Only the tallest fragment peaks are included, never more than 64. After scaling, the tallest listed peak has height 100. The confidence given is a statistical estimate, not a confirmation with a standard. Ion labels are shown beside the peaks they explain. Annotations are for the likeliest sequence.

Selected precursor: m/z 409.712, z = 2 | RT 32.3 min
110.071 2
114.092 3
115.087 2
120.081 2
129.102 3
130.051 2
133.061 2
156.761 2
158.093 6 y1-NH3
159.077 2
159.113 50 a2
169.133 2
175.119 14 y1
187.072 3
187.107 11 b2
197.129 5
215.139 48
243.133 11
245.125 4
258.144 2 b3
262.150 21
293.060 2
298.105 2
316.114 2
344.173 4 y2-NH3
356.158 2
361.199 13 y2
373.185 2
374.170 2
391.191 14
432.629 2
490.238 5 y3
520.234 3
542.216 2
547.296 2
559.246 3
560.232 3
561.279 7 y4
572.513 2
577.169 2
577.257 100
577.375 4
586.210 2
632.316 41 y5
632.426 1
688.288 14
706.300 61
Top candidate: SVAAEWR, near certain, 98%
Mods: none
Chemical formula: C36H55N11O11
Calculated monoisotopic mass: 817.4083 Da
Cleavages seen: 5 of 6
Organism: Homo sapiens
Cleavage: one end was not made by the enzyme

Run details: This one is from Homo sapiens. Kidney biopsies from children and adults with idiopathic nephrotic syndrome, classified as minimal change disease or focal segmental glomerulosclerosis across three age groups, were laser-microdissected into glomeruli and tubulointerstitium and analysed by label-free proteomics. The aim was to find proteomic patterns related to histological pattern and age. Sample details: material: laser-microdissected kidney biopsy tissue (FFPE); clinical group: idiopathic nephrotic syndrome. The enzyme used for digestion was trypsin. Fragmentation: HCD; instrument: Orbitrap Exploris 480.